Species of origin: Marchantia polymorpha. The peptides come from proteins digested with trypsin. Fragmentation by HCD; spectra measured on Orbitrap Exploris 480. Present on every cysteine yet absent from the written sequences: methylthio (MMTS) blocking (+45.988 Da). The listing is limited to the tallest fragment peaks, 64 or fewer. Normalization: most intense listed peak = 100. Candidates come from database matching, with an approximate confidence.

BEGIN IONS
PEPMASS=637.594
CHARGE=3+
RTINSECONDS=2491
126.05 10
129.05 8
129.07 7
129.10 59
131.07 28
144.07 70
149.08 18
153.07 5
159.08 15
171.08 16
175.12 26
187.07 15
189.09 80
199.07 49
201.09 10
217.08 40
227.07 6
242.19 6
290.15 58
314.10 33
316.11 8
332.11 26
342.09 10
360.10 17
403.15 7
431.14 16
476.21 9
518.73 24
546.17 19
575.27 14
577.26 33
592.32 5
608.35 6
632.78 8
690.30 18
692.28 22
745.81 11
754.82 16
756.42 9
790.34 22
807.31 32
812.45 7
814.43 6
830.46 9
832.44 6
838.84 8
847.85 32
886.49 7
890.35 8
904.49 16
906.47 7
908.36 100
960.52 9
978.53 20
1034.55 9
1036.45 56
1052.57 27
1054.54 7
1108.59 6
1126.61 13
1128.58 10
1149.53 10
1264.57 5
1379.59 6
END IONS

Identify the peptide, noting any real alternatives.
DTDAEDDIKTDDTADDR (99%)

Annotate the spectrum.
[(159.08, "internal DA-CO"), (175.12, "y1"), (187.07, "internal DA"), (189.09, "a2"), (199.07, "b2-H2O"), (201.09, "internal AE"), (217.08, "b2"), (242.19, "internal IK"), (290.15, "y2"), (314.10, "b3-H2O"), (316.11, "internal DAE"), (332.11, "b3"), (342.09, "internal EDD-H2O"), (360.10, "internal EDD"), (403.15, "b4"), (431.14, "internal DAED"), (476.21, "y4"), (518.73, "y9^2+"), (575.27, "y10^2+"), (577.26, "y5"), (632.78, "y11^2+"), (690.30, "y12^2+"), (692.28, "y6"), (745.81, "y13-H2O^2+"), (754.82, "y13^2+"), (790.34, "y14^2+"), (807.31, "y7"), (838.84, "y15-H2O^2+"), (847.85, "y15^2+"), (890.35, "y8-H2O"), (908.36, "y8"), (1036.45, "y9"), (1149.53, "y10"), (1264.57, "y11"), (1379.59, "y12")]

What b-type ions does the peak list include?
b2, b3 and b4.

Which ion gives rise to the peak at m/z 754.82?
Peak at m/z 754.82, assigned y13^2+: the last 13 residues (EDDIKTDDTADDR), charge 2+.

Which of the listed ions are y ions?
y1, y2, y4, y5, y6, y7, y8, y9, y10, y11, y12, y13, y14 and y15.

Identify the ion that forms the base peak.
The signal at m/z 908.36 corresponds to y8, namely the last 8 residues (TDDTADDR), charge 1+.